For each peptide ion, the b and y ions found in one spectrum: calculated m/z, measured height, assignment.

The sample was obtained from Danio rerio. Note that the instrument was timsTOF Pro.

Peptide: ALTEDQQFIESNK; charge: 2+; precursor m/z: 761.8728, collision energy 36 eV
261.156 | 27 [y2],
286.176 | 28 [b3],
348.188 | 100 [y3],
415.219 | 41 [b4],
477.230 | 56 [y4],
530.246 | 40 [b5],
590.314 | 27 [y5],
658.304 | 12 [b6],
737.383 | 6 [y6],
786.363 | 5 [b7],
865.441 | 27 [y7],
933.431 | 7 [b8],
993.500 | 46 [y8],
1046.515 | 26 [b9],
1108.527 | 14 [y9],
1175.558 | 6 [b10],
1237.570 | 18 [y10],
1338.617 | 7 [y11]

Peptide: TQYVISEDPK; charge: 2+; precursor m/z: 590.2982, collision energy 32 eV
230.114 | 25 [b2],
244.166 | 51 [y2],
359.193 | 18 [y3],
393.177 | 54 [b3],
488.235 | 16 [y4],
492.245 | 18 [b4],
575.267 | 68 [y5],
605.329 | 5 [b5],
688.351 | 85 [y6],
692.361 | 1 [b6],
787.420 | 45 [y7],
821.404 | 3 [b7],
936.431 | 3 [b8],
950.483 | 100 [y8],
1078.542 | 1 [y9]

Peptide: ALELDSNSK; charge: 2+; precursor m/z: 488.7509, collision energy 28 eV
234.145 | 22 [y2],
314.171 | 60 [b3],
348.188 | 27 [y3],
427.255 | 27 [b4],
435.220 | 100 [y4],
542.282 | 20 [b5],
550.247 | 69 [y5],
629.314 | 18 [b6],
663.331 | 83 [y6],
792.373 | 80 [y7],
905.457 | 16 [y8]

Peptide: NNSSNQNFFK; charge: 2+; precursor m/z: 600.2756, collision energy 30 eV
229.093 | 27 [b2],
294.181 | 57 [y2],
316.125 | 100 [b3],
403.157 | 19 [b4],
441.250 | 77 [y3],
555.293 | 58 [y4],
645.259 | 24 [b6],
683.351 | 20 [y5],
759.302 | 20 [b7],
797.394 | 19 [y6],
884.426 | 59 [y7],
906.370 | 36 [b8],
971.458 | 15 [y8]

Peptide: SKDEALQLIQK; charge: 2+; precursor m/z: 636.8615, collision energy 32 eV
216.134 | 44 [b2],
275.171 | 37 [y2],
331.161 | 71 [b3],
388.255 | 97 [y3],
460.204 | 37 [b4],
501.340 | 50 [y4],
531.241 | 61 [b5],
629.398 | 38 [y5],
644.325 | 100 [b6],
742.482 | 47 [y6],
772.384 | 45 [b7],
813.519 | 71 [y7],
885.468 | 47 [b8],
942.562 | 57 [y8],
998.552 | 8 [b9],
1057.589 | 48 [y9]

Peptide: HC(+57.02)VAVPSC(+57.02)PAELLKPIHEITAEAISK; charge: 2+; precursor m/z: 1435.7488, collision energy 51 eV
298.097 | 48 [b2],
397.165 | 35 [b3],
567.271 | 100 [b5],
832.477 | 58 [y8],
911.386 | 40 [b8],
961.520 | 21 [y9],
1436.811 | 60 [y13]

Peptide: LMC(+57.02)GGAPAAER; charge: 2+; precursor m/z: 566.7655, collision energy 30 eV
245.132 | 13 [b2],
304.162 | 10 [y2],
375.199 | 19 [y3],
405.162 | 11 [b3],
446.236 | 22 [y4],
519.205 | 2 [b5],
543.289 | 95 [y5],
590.242 | 11 [b6],
614.326 | 16 [y6],
671.347 | 53 [y7],
687.295 | 2 [b7],
728.369 | 100 [y8],
829.370 | 8 [b9],
888.399 | 72 [y9],
1019.440 | 18 [y10]

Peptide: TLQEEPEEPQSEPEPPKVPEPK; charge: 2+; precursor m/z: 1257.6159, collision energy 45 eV
244.166 | 45 [y2],
373.208 | 39 [y3],
470.261 | 64 [y4],
472.240 | 87 [b4],
569.329 | 92 [y5],
601.283 | 54 [b5],
794.477 | 100 [y7],
827.378 | 33 [b7],
891.530 | 33 [y8],
956.421 | 43 [b8],
1117.625 | 50 [y10],
1397.607 | 33 [b12],
1558.811 | 29 [y14]

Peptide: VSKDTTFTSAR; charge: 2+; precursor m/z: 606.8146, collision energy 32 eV
315.203 | 4 [b3],
333.188 | 39 [y3],
430.230 | 100 [b4],
434.236 | 38 [y4],
531.277 | 28 [b5],
581.304 | 96 [y5],
632.325 | 12 [b6],
682.352 | 27 [y6],
779.393 | 16 [b7],
783.400 | 58 [y7],
880.441 | 10 [b8],
898.427 | 58 [y8],
1026.521 | 28 [y9],
1113.553 | 4 [y10]

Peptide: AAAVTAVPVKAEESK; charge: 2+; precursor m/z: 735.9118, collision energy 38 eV
214.119 | 18 [b3],
234.145 | 31 [y2],
313.187 | 15 [b4],
363.187 | 8 [y3],
414.235 | 27 [b5],
485.272 | 52 [b6],
492.230 | 18 [y4],
563.267 | 35 [y5],
584.340 | 33 [b7],
681.393 | 19 [b8],
691.362 | 42 [y6],
790.430 | 10 [y7],
887.483 | 100 [y8],
979.594 | 9 [b11],
986.552 | 22 [y9],
1057.589 | 18 [y10],
1108.636 | 7 [b12],
1158.636 | 13 [y11],
1237.679 | 10 [b13],
1257.705 | 15 [y12]